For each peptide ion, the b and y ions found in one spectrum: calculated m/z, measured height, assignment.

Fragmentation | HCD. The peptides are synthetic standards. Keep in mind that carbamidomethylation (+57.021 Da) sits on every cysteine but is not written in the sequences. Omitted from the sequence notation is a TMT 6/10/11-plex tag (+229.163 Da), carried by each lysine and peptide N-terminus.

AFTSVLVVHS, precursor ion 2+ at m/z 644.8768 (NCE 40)
{243.109, 529} "y2+"; {301.207, 120} "b1+"; {342.177, 60} "y3+"; {448.276, 120} "b2+"; {549.323, 150} "b3+"; {636.355, 539} "b4+"
{735.424, 999} "b5+"; {848.508, 959} "b6+"; {947.576, 290} "b7+"; {1046.645, 50} "b8+"

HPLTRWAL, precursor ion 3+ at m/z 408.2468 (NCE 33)
{132.102, 100} "y1+"; {184.118, 170} "b1++"; {203.139, 20} "y2+"; {232.645, 30} "b2++"; {289.187, 10} "b3++"; {367.229, 999} "b1+"
{389.218, 10} "y3+"; {417.761, 150} "b5++"; {428.756, 110} "y7++"; {464.282, 20} "b2+"; {510.801, 40} "b6++"; {545.319, 40} "y4+"
{546.319, 60} "b7++"; {577.366, 10} "b3+"; {646.367, 509} "y5+"; {759.451, 250} "y6+"; {856.504, 80} "y7+"

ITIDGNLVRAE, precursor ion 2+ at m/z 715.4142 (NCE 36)
{148.060, 20} "y1+"; {219.098, 40} "y2+"; {343.254, 420} "b1+"; {375.199, 60} "y3+"; {444.302, 270} "b2+"; {474.267, 30} "y4+"
{557.386, 170} "b3+"; {587.351, 20} "y5+"; {606.369, 300} "b9++"; {641.888, 70} "b10++"; {672.413, 649} "b4+"; {701.394, 20} "y6+"
{729.434, 50} "b5+"; {758.416, 999} "y7+"; {843.477, 200} "b6+"; {873.442, 280} "y8+"; {956.561, 110} "b7+"; {986.527, 70} "y9+"
{1055.630, 40} "b8+"; {1087.574, 200} "y10+"

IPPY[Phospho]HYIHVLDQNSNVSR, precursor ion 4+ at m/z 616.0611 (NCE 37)
{175.119, 240} "y1+"; {262.151, 280} "y2+"; {343.254, 999} "b1+"; {361.219, 250} "y3+"; {440.307, 40} "b2+"; {444.223, 450} "b8+++"
{459.228, 519} "b5++"; {475.262, 350} "y4+"; {477.246, 110} "b9+++"; {514.941, 70} "b10+++"; {540.759, 619} "b6++"; {553.283, 340} "b11+++"
{561.285, 30} "y14+++"; {562.294, 539} "y5+"; {595.969, 60} "b12+++"; {597.302, 480} "b7++"; {634.821, 30} "y11++"; {665.831, 909} "b8++"
{676.337, 360} "y6+"; {715.365, 230} "b9++"; {771.907, 60} "b10++"; {780.389, 80} "b4+"; {804.396, 150} "y7+"; {829.421, 160} "b11++"
{893.450, 20} "b12++"; {917.448, 50} "b5+"; {919.423, 210} "y8+"; {1032.507, 90} "y9+"; {1080.512, 30} "b6+"; {1193.596, 100} "b7+"

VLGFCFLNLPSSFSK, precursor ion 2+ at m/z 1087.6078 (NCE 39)
{329.239, 649} "b1+"; {376.276, 400} "y1+"; {442.323, 290} "b2+"; {463.308, 210} "y2+"; {499.344, 330} "b3+"; {610.376, 100} "y3+"
{646.413, 220} "b4+"; {697.408, 130} "y4+"; {806.443, 190} "b5+"; {881.493, 999} "y6+"; {953.512, 270} "b6+"; {994.577, 140} "y7+"
{1066.596, 230} "b7+"; {1108.620, 130} "y8+"; {1180.639, 220} "b8+"; {1293.723, 110} "b9+"

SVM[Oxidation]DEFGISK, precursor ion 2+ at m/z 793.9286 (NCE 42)
{317.202, 999} "b1+"; {376.276, 460} "y1+"; {416.271, 350} "b2+"; {463.308, 519} "y2+"; {576.392, 90} "y3+"; {633.413, 200} "y4+"
{678.333, 40} "b4+"; {780.482, 100} "y5+"; {807.376, 10} "b5+"; {909.524, 80} "y6+"; {1011.465, 10} "b7+"; {1024.551, 30} "y7+"

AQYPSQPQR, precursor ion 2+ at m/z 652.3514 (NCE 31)
{175.119, 549} "y1+"; {301.207, 559} "b1+"; {303.178, 30} "y2+"; {400.230, 340} "y3+"; {429.266, 739} "b2+"; {528.289, 50} "y4+"
{592.329, 989} "b3+"; {615.321, 60} "y5+"; {689.382, 30} "b4+"; {712.374, 849} "y6+"; {776.414, 230} "b5+"; {875.437, 410} "y7+"
{904.473, 999} "b6+"; {1003.496, 500} "y8+"; {1129.584, 290} "b8+"

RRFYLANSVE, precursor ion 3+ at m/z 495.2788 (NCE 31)
{148.060, 410} "y1+"; {247.129, 50} "y2+"; {483.298, 10} "b5++"; {518.816, 70} "b6++"; {575.838, 430} "b7++"; {619.354, 999} "b8++"
{668.888, 220} "b9++"

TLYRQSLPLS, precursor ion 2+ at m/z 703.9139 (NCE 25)
{219.134, 20} "y2+"; {316.187, 679} "y3+"; {331.218, 110} "b1+"; {429.271, 40} "y4+"; {444.302, 70} "b2+"; {446.266, 50} "b5++"
{489.782, 90} "b6++"; {546.324, 490} "b7++"; {594.851, 230} "b8++"; {607.365, 40} "b3+"; {644.361, 20} "y6+"; {651.393, 999} "b9++"
{763.466, 50} "b4+"; {800.462, 30} "y7+"; {963.526, 80} "y8+"; {978.557, 30} "b6+"; {1076.610, 110} "y9+"; {1091.641, 500} "b7+"

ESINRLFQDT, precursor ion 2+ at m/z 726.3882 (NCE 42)
{120.066, 130} "y1+"; {235.092, 43} "y2+"; {359.213, 630} "b1+"; {363.151, 65} "y3+"; {415.240, 434} "b5++"; {446.245, 999} "b2+"
{471.782, 109} "b6++"; {545.316, 152} "b7++"; {559.329, 999} "b3+"; {609.346, 282} "b8++"; {666.859, 500} "b9++"; {673.372, 652} "b4+"
{779.405, 87} "y6+"; {829.473, 65} "b5+"; {893.448, 130} "y7+"; {1006.532, 109} "y8+"; {1089.625, 65} "b7+"; {1093.564, 434} "y9+"